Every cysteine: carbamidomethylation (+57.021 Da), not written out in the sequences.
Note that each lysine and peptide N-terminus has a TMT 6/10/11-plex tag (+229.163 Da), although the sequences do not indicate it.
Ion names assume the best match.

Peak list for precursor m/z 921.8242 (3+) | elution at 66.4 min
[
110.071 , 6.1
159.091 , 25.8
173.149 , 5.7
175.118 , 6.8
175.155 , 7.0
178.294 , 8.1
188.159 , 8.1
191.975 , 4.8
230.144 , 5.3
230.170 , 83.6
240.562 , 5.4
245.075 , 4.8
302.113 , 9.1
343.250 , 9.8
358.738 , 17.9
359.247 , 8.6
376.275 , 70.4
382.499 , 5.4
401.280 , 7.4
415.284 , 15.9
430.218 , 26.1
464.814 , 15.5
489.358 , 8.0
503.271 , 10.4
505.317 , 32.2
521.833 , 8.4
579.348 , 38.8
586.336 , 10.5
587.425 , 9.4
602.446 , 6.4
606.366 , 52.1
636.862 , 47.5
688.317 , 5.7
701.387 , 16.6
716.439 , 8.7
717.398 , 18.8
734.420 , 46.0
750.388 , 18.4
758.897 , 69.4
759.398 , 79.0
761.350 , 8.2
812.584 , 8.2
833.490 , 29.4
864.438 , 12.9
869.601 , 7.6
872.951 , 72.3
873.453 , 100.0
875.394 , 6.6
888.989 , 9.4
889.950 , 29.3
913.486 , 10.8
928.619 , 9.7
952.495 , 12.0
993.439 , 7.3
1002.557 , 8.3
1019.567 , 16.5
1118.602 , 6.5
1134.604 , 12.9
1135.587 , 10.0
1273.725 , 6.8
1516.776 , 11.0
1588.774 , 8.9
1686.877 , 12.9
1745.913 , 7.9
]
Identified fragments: 376.275 [y1 +K]; 505.317 [y2 +E]; 606.366 [y3 +T]; 734.420 [y4 +Q]; 833.490 [y5 +V]; 1019.567 [y6 +W]; 1134.604 [y7 +D]; 587.425 [b1 +K]; 358.738 [b2(2+) +E]; 415.284 [b3(2+) +L]; 928.619 [b4 +V]; 464.814 [b4(2+)]; 521.833 [b5(2+) +N]; 579.348 [b6(2+) +D]; 636.862 [b7(2+) +D]; 701.387 [b8(2+) +E]; 1516.776 [b9 +D]; 758.897 [b9(2+)]; 872.951 [b11(2+) +ID]; 359.247 [y1-NH3]; 717.398 [y4-NH3]; 1588.774 [y11-H2O]; 750.388 [b9-NH3(2+)]; 864.438 [b11-NH3(2+)]; 245.075 [int. DE]; 302.113 [int. DW]; 159.091 [W immonium]; 230.170 [whole tag]; 759.398 [b9(2+) isotope]; 873.453 [b11(2+) isotope]
Suggested sequence: KELVNDDEDIDWVQTEK (prob. 0.99)
Theoretical neutral mass: 2762.4583 Da
Precursor mass error: -2.7 ppm
Cleavages seen: 16 of 16
Order not shown by the fragments: none

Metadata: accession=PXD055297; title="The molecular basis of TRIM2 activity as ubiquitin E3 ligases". Species in the dataset: Homo sapiens and Mus musculus. Experimental condition: method: TMT isobaric labelling, high pH reversed-phase fractionation, nanoLC-MS/MS DDA; fraction: fraction 10. Cleavage enzyme: trypsin. How were the ions fragmented? By HCD.